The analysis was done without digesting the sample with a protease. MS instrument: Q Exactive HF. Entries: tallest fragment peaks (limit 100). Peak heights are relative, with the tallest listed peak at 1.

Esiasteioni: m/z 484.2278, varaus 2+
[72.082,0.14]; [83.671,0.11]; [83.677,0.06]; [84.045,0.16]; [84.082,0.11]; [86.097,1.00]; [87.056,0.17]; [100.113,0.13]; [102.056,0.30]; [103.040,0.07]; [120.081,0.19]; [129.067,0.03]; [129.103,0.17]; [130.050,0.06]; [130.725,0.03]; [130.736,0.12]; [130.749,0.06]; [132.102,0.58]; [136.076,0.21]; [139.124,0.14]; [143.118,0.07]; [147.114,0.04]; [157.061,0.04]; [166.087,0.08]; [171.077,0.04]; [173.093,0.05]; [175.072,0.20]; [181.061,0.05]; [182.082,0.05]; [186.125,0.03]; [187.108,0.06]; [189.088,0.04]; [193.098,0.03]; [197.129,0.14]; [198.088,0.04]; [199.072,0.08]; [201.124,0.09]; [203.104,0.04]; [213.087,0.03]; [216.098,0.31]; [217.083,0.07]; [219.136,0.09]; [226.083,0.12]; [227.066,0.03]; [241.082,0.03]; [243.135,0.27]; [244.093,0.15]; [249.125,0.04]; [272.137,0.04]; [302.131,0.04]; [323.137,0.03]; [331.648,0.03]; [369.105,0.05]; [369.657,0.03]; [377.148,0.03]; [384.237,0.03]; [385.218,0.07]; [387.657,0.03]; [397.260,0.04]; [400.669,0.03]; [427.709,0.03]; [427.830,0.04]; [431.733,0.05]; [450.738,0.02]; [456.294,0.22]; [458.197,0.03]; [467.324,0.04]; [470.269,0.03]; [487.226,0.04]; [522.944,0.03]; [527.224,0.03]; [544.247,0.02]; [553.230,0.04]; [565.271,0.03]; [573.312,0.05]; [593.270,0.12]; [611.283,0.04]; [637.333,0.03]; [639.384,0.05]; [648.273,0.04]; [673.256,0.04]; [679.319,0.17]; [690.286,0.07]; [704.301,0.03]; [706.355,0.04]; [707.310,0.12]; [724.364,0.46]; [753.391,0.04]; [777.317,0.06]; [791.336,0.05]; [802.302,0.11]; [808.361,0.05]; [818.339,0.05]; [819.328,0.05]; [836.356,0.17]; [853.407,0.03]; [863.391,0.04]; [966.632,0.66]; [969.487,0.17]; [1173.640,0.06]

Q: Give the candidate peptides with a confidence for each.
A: {"NESRGYEI": "99%"}

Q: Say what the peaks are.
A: 84.05 = imm E-H2O, 86.10 = imm L/I, 87.06 = a1, 102.06 = imm E, 132.10 = y1, 136.08 = imm Y, 216.10 = a2, 226.08 = b2-H2O, 227.07 = b2-NH3, 243.14 = y2-H2O, 244.09 = b2, 487.23 = b4, 527.22 = b5-NH3, 544.25 = b5, 637.33 = y5, 679.32 = a6, 690.29 = b6-NH3, 706.36 = y6-H2O, 707.31 = b6, 724.36 = y6, 808.36 = a7, 818.34 = b7-H2O, 819.33 = b7-NH3, 836.36 = b7, 853.41 = y7

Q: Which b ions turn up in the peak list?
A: b2, b4, b5, b6 and b7.